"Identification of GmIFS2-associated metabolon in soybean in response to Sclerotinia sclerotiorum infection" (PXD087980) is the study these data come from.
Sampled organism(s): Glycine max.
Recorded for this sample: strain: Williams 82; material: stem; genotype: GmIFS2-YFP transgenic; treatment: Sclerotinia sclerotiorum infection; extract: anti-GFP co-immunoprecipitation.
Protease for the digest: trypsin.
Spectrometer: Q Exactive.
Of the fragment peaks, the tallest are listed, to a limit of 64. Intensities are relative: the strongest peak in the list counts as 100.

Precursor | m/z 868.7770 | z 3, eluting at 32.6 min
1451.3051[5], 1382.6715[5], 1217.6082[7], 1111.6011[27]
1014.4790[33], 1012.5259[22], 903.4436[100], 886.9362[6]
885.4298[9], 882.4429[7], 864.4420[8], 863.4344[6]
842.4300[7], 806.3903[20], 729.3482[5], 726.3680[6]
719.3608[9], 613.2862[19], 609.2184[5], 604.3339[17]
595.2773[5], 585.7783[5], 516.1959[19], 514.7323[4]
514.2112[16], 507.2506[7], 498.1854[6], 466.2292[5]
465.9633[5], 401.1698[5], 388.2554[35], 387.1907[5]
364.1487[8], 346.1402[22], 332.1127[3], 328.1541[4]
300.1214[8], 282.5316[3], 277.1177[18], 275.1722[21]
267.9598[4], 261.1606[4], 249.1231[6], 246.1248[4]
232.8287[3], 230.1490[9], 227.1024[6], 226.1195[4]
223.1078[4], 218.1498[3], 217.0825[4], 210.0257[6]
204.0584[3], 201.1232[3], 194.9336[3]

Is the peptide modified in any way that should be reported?
None.

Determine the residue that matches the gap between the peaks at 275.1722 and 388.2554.
Here the gap is 113.0832, a match for leucine or isoleucine (L/I) with its residue mass of 113.0841.

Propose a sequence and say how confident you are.
- TKPETGEVIGVFESVQPSDTDLGAK 99%

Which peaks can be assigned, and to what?
y2: 218.1498
y3: 275.1722
y4: 388.2554
y6: 604.3339
y7: 719.3608
y8: 806.3903
y9: 903.4436
y12: 1217.6082
b2: 230.1490
b8: 842.4300
b10: 1012.5259
b11: 1111.6011
y2-NH3: 201.1232
y9-H2O: 885.4298
y10-NH3: 1014.4790
y10-H2O++: 507.2506
int(ES): 217.0825
int(QP): 226.1195
int(PE): 227.1024
int(FE-CO): 249.1231
int(FE): 277.1177
int(PSD): 300.1214
int(FES-H2O): 346.1402
int(FES): 364.1487
int(TGEV): 387.1907
int(PSDT): 401.1698
int(PSDTD): 516.1959
int(PETGEV): 613.2862

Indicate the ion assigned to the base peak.
For m/z 903.4436, the assignment is y9: the last 9 residues (PSDTDLGAK), charge 1+.